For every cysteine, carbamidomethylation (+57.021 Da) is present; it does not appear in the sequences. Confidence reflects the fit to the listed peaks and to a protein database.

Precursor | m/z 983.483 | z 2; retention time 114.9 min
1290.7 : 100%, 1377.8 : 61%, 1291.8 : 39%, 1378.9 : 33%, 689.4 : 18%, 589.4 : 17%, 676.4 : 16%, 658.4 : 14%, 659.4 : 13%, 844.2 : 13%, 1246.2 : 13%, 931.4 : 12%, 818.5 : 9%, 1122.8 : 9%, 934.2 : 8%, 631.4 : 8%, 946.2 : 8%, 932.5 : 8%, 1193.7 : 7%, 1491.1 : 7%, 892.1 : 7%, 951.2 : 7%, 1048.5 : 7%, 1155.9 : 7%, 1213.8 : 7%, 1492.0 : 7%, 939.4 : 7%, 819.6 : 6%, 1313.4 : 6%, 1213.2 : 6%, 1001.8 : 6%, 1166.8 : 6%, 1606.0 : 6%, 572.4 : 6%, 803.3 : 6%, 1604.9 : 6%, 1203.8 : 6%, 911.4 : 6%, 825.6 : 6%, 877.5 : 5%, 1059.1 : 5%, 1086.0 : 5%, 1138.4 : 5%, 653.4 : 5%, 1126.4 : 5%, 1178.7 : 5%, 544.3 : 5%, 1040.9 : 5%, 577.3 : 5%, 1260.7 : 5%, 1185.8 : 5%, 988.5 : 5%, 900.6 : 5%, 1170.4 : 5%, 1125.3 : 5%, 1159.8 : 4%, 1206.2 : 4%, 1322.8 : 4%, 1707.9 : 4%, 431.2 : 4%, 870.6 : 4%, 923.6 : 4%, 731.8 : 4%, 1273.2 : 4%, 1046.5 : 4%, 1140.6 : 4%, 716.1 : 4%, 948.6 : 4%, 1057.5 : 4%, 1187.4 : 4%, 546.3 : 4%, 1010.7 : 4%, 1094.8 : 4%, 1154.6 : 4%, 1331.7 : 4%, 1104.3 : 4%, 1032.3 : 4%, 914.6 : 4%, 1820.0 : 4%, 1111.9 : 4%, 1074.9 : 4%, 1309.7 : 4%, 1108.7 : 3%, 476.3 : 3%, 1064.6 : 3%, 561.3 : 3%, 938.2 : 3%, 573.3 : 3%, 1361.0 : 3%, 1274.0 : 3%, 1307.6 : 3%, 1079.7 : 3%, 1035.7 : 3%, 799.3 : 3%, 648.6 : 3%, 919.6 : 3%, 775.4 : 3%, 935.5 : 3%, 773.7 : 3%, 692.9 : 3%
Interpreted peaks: 476.3 [b(4)], 561.3 [a(5)], 572.4 [b(5)-NH3], 589.4 [b(5)], 658.4 [b(6)-H2O], 676.4 [b(6)], 689.4 [y(5)], 818.5 [y(6)], 870.6 [b(8)-H2O], 914.6 [y(7)-NH3], 931.4 [y(7)], 932.5 [y(7) M+1], 1035.7 [b(9)], 1193.7 [y(9)], 1260.7 [b(11)-NH3], 1290.7 [y(10)], 1291.8 [y(10) M+1], 1377.8 [y(11)], 1378.9 [y(11) M+1], 1604.9 [y(13)], 1606.0 [y(13) M+1], 1820.0 [b(15)]
What it could be:
  DFVNLSPDFLENWEIK 0.99
Elemental formula: C92H132N20O28 | Theoretical neutral mass: 1964.9520 Da | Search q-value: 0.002 | Taxon: Mesomycoplasma hyopneumoniae | Residues whose order the peaks leave open: D1-V3, D8-F9, N12-I15

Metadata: Organisms in this study: Mesomycoplasma hyopneumoniae 232 and Mycoplasma feriruminatoris. The sample: strain: 232; material: cells; medium: Hayflick medium without glucose with 0.5% sodium pyruvate; time: 48 h growth. Digest: trypsin. Fragment spectra were generated by CID and measured on LTQ Orbitrap Velos. Fragments were measured at unit resolution, so match them within 0.5 m/z.